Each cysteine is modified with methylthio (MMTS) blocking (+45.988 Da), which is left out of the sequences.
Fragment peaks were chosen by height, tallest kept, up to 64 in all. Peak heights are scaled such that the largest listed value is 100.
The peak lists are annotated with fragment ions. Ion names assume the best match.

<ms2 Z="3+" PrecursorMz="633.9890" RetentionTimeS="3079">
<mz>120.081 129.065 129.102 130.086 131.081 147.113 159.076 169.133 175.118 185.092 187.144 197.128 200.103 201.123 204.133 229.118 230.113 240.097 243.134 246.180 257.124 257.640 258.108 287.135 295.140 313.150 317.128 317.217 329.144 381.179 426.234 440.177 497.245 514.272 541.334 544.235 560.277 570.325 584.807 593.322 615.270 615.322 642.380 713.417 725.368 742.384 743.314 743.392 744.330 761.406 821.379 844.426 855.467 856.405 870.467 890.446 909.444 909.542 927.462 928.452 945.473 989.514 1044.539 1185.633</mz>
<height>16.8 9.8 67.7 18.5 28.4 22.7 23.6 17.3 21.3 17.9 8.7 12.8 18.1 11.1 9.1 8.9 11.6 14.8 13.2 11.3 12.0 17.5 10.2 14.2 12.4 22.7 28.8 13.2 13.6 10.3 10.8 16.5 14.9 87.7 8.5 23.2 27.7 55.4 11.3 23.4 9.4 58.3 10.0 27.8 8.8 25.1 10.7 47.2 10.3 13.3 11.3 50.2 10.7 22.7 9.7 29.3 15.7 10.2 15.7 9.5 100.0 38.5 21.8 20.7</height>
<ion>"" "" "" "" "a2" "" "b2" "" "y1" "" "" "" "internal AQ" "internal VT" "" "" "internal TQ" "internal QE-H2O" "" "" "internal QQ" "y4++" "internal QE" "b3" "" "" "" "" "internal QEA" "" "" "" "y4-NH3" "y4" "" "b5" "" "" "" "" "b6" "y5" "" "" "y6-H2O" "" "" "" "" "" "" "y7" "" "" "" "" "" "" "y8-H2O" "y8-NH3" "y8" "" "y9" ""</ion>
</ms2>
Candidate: SAQQEAQLVTTQTPQNR - 99%
Chemical formula: C77H130N26O30
Precursor mass error: +0.3 ppm
Bond coverage: 10 of 16
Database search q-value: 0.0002
Peptide ends: one end was not made by the enzyme

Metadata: The material is from Marchantia polymorpha. Digestion: trypsin. Acquisition: HCD on Orbitrap Exploris 480.